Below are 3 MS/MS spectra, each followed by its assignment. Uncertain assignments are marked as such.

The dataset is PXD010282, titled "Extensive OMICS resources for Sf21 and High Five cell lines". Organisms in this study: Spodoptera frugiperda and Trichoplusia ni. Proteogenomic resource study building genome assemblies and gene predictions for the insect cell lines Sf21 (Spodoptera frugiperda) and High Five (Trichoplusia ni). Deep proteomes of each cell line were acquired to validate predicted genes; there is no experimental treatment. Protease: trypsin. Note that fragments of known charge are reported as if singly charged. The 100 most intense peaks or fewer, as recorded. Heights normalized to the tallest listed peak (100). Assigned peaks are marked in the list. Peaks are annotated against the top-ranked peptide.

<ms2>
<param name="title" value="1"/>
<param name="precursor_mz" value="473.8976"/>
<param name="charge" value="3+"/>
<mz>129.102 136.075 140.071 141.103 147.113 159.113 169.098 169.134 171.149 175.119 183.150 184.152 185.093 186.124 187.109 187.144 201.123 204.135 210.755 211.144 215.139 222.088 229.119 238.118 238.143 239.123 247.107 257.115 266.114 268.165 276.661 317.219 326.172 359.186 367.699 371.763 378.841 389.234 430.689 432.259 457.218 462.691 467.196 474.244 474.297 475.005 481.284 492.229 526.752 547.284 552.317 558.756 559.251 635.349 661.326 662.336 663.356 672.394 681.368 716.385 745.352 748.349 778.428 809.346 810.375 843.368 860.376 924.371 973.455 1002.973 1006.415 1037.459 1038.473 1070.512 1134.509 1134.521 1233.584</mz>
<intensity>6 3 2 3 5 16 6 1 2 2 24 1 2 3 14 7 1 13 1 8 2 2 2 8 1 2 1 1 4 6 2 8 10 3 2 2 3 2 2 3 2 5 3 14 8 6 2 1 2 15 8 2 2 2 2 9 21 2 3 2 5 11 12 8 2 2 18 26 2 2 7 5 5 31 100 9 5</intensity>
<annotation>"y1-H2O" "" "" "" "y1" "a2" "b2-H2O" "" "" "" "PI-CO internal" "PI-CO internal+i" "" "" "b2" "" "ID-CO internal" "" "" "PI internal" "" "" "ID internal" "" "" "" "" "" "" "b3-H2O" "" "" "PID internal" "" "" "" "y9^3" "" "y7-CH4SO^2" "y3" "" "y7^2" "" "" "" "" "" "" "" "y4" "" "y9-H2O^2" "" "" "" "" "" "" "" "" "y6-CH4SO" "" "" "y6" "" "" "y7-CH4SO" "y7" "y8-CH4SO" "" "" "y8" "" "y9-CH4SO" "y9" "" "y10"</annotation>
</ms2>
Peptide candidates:
* VSVPIDM(ox)N(deam)DREK (confidence 99%)
Theoretical neutral mass: 1418.6711 Da | Backbone bonds with an ion: 8 of 11 | Organism: Trichoplusia ni | Measured neutral mass: 1418.671 Da | Residues whose order the peaks leave open: V1-S2, M7-N8, R10-E11

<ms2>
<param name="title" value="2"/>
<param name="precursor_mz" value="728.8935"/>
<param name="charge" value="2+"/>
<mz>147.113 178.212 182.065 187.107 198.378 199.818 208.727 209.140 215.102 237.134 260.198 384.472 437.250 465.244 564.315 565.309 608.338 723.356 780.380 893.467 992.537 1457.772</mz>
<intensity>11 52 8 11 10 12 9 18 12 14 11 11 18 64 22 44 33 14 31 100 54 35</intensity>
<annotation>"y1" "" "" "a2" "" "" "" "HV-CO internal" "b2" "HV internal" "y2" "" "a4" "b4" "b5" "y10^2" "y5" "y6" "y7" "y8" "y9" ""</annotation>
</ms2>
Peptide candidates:
* DVIHVLGN(deam)FSNLK (confidence 98%)
Theoretical neutral mass: 1455.7722 Da | Backbone bonds with an ion: 9 of 12 | Organism: Trichoplusia ni | Measured neutral mass: 1455.772 Da | Residues whose order the peaks leave open: D1-V2, F9-N11

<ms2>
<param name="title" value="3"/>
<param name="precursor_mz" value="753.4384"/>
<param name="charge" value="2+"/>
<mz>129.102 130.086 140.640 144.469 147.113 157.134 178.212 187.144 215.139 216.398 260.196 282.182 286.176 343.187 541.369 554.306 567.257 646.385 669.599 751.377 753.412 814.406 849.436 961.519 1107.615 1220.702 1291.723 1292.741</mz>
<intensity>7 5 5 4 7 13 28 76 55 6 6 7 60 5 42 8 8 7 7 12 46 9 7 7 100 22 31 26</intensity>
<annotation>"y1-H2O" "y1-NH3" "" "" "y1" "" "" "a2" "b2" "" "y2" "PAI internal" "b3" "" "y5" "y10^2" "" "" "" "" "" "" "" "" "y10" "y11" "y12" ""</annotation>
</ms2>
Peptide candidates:
* TIAINSN(deam)LHPAIIK (confidence 60%)
* TIAIN(deam)SNLHPAIIK (confidence 25%)
Same sequence; the site is what is uncertain.
Organism: Trichoplusia ni | Measured neutral mass: 1504.862 Da